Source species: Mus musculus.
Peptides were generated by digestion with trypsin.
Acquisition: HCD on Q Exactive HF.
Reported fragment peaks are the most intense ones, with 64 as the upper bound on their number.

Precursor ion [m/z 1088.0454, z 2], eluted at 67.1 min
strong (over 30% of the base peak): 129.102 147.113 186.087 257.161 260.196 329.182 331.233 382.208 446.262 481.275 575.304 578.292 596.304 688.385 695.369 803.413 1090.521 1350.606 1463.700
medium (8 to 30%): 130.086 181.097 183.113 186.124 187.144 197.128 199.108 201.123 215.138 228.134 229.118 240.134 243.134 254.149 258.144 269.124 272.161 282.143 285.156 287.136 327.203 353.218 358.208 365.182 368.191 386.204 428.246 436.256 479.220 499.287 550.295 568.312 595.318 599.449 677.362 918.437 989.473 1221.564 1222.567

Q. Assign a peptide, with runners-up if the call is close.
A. GAGVTLNVLEMTADDLEN(+0.98)ALK
Estimated probability: 0.99

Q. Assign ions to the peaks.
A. y(1)-H2O at 129.102; y(1)-NH3 at 130.086; y(1) at 147.113; int VT-H2O at 183.113; b(3) at 186.087; int TL-CO at 187.144; int TL-H2O at 197.128; int VT at 201.123; int TL at 215.138; int LN at 228.134; int DL at 229.118; int GVT-H2O at 240.134; int LE at 243.134; a(4) at 257.161; int GVT at 258.144; y(2) at 260.196; b(4) at 285.156; int LNV at 327.203; int TLN at 329.182; y(3) at 331.233; a(5) at 358.208; b(5)-H2O at 368.191; b(5) at 386.204; y(4) at 446.262; b(6)-H2O at 481.275; b(6) at 499.287; y(5) at 575.304; b(7)-H2O at 595.318; b(7)-NH3 at 596.304; y(6) at 688.385; b(8)-NH3 at 695.369; y(7) at 803.413; y(8) at 918.437; y(9) at 989.473; y(10) at 1090.521; y(11) at 1221.564; y(11) M+1 at 1222.567; y(12) at 1350.606; y(13) at 1463.700

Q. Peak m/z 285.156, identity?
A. mz=285.156; ion=b(4); description=the first 4 residues (GAGV), charge 1+

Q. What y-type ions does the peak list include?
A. y1, y2, y3, y4, y5, y6, y7, y8, y9, y10, y11, y12 and y13.

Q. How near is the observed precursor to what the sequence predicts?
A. Theoretical m/z 1088.0461; mass error -0.7 ppm.